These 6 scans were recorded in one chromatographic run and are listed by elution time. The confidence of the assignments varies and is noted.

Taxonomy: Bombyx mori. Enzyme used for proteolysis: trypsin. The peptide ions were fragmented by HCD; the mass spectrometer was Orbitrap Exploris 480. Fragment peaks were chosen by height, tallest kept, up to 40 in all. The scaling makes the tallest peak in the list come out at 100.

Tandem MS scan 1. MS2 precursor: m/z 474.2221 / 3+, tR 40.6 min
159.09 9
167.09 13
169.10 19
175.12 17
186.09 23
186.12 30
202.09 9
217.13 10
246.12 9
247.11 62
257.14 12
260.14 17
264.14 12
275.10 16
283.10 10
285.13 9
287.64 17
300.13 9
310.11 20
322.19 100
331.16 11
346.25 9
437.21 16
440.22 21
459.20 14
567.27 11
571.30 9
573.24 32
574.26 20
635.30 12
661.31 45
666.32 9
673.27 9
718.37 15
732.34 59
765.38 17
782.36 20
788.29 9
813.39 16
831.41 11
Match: TWDH[Carbamidomethyl]FTDDAKK (25%)
Matched peaks:
159.09 9 W immonium
167.09 13 n/a
169.10 19 n/a
175.12 17 n/a
186.09 23 n/a
186.12 30 n/a
202.09 9 n/a
217.13 10 n/a
246.12 9 n/a
247.11 62 n/a
257.14 12 n/a
260.14 17 a2
264.14 12 n/a
275.10 16 n/a
283.10 10 n/a
285.13 9 n/a
287.64 17 n/a
300.13 9 n/a
310.11 20 n/a
322.19 100 n/a
331.16 11 n/a
346.25 9 y3
437.21 16 n/a
440.22 21 n/a
459.20 14 n/a
567.27 11 y9 2+
571.30 9 n/a
573.24 32 n/a
574.26 20 n/a
635.30 12 n/a
661.31 45 n/a
666.32 9 n/a
673.27 9 n/a
718.37 15 n/a
732.34 59 n/a
765.38 17 n/a
782.36 20 n/a
788.29 9 n/a
813.39 16 n/a
831.41 11 n/a

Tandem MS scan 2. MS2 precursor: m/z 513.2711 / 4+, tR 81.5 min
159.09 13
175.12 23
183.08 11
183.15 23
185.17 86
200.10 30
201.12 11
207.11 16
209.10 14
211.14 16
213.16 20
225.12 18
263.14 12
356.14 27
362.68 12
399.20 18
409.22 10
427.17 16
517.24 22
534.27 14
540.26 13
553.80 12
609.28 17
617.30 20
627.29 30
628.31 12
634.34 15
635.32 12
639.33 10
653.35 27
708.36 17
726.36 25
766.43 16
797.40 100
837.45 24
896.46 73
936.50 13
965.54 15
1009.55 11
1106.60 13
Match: IVSMH[Carbamidomethyl]ALSPIVYMNYVR (25%) or [Carbamidomethyl]-IVSMHALSPIVYMNYVR (5%)
Same sequence; the site is what is uncertain.
Matched peaks for the first candidate:
159.09 13 n/a
175.12 23 y1
183.08 11 n/a
183.15 23 n/a
185.17 86 a2
200.10 30 n/a
201.12 11 n/a
207.11 16 n/a
209.10 14 n/a
211.14 16 n/a
213.16 20 b2
225.12 18 n/a
263.14 12 n/a
356.14 27 n/a
362.68 12 n/a
399.20 18 n/a
409.22 10 n/a
427.17 16 n/a
517.24 22 n/a
534.27 14 y4-NH3
540.26 13 n/a
553.80 12 b10 2+
609.28 17 n/a
617.30 20 n/a
627.29 30 n/a
628.31 12 n/a
634.34 15 n/a
635.32 12 n/a
639.33 10 n/a
653.35 27 n/a
708.36 17 n/a
726.36 25 n/a
766.43 16 n/a
797.40 100 n/a
837.45 24 n/a
896.46 73 b8
936.50 13 n/a
965.54 15 n/a
1009.55 11 n/a
1106.60 13 b10

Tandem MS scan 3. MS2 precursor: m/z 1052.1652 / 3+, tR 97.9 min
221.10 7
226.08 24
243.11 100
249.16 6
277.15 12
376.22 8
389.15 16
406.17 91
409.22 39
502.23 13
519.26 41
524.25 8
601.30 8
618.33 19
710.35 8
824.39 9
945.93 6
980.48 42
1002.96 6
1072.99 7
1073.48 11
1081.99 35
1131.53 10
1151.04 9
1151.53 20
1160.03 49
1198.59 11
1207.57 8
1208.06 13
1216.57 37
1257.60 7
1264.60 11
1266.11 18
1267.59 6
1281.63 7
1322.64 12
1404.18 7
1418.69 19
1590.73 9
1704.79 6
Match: unidentified

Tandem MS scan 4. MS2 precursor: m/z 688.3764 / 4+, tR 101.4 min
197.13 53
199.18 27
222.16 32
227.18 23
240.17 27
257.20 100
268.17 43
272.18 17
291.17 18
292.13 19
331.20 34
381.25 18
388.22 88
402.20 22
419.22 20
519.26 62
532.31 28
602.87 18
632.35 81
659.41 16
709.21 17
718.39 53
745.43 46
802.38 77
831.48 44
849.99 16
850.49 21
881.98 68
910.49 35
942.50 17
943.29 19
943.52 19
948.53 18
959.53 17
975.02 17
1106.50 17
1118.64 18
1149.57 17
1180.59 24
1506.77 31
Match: KKPVALLM[Oxidation]HGLLGSADD[Carbamidomethyl]WLLMGPSK (15%) or KKPVALLM[Oxidation]HGLLGSAD[Carbamidomethyl]DWLLMGPSK (15%)
Same sequence; the site is what is uncertain.
Matched peaks for the first candidate:
197.13 53 n/a
199.18 27 n/a
222.16 32 n/a
227.18 23 n/a
240.17 27 b2-NH3
257.20 100 b2
268.17 43 int PVA
272.18 17 n/a
291.17 18 n/a
292.13 19 n/a
331.20 34 y3
381.25 18 int PVAL
388.22 88 y4
402.20 22 n/a
419.22 20 n/a
519.26 62 y5
532.31 28 n/a
602.87 18 b11 2+
632.35 81 y6
659.41 16 b12 2+
709.21 17 n/a
718.39 53 n/a
745.43 46 y7
802.38 77 n/a
831.48 44 n/a
849.99 16 n/a
850.49 21 n/a
881.98 68 n/a
910.49 35 b17 2+
942.50 17 n/a
943.29 19 n/a
943.52 19 n/a
948.53 18 n/a
959.53 17 n/a
975.02 17 n/a
1106.50 17 n/a
1118.64 18 n/a
1149.57 17 n/a
1180.59 24 n/a
1506.77 31 n/a

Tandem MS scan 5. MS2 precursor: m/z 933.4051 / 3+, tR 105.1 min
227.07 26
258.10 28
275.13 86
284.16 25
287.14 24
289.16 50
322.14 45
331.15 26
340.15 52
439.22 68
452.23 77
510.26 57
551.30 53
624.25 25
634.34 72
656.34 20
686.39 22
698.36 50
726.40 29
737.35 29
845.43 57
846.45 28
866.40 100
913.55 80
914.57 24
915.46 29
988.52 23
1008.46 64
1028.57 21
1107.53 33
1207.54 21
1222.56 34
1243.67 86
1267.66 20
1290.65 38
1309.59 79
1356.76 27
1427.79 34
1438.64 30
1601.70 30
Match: HHWYLEPSM[Oxidation]YESDVM[Dioxidation]FFVYNR (85%)
Matched peaks:
227.07 26 n/a
258.10 28 n/a
275.13 86 b2
284.16 25 n/a
287.14 24 n/a
289.16 50 y2
322.14 45 n/a
331.15 26 n/a
340.15 52 n/a
439.22 68 n/a
452.23 77 y3
510.26 57 n/a
551.30 53 y4
624.25 25 n/a
634.34 72 n/a
656.34 20 n/a
686.39 22 n/a
698.36 50 y5
726.40 29 n/a
737.35 29 b5
845.43 57 y6
846.45 28 n/a
866.40 100 b6
913.55 80 n/a
914.57 24 n/a
915.46 29 n/a
988.52 23 n/a
1008.46 64 y7
1028.57 21 n/a
1107.53 33 y8
1207.54 21 n/a
1222.56 34 y9
1243.67 86 n/a
1267.66 20 n/a
1290.65 38 n/a
1309.59 79 y10
1356.76 27 n/a
1427.79 34 n/a
1438.64 30 y11
1601.70 30 y12

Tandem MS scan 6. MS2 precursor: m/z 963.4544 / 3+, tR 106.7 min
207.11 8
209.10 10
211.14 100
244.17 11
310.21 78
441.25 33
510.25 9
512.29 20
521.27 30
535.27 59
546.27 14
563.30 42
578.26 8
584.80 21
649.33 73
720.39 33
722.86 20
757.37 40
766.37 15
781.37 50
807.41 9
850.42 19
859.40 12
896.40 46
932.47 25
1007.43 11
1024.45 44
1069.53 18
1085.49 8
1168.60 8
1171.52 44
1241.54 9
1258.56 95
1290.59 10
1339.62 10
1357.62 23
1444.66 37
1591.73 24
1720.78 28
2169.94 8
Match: [Delta:H(2)C(2)]-AIVMAHAPDHVEFSVSFQDMSPQYR (90%)
Matched peaks:
207.11 8 n/a
209.10 10 int AH
211.14 100 b2
244.17 11 n/a
310.21 78 b3
441.25 33 b4
510.25 9 n/a
512.29 20 b5
521.27 30 n/a
535.27 59 b10 2+
546.27 14 y4-NH3
563.30 42 y4
578.26 8 int PDHVE
584.80 21 b11 2+
649.33 73 b12 2+
720.39 33 b7
722.86 20 b13 2+
757.37 40 b14-H2O 2+
766.37 15 b14 2+
781.37 50 y6
807.41 9 n/a
850.42 19 b16-H2O 2+
859.40 12 n/a
896.40 46 y7
932.47 25 b9
1007.43 11 y8-NH3
1024.45 44 y8
1069.53 18 b10
1085.49 8 n/a
1168.60 8 b11
1171.52 44 y9
1241.54 9 y10-NH3
1258.56 95 y10
1290.59 10 n/a
1339.62 10 y23 2+
1357.62 23 y11
1444.66 37 y12
1591.73 24 y13
1720.78 28 y14
2169.94 8 n/a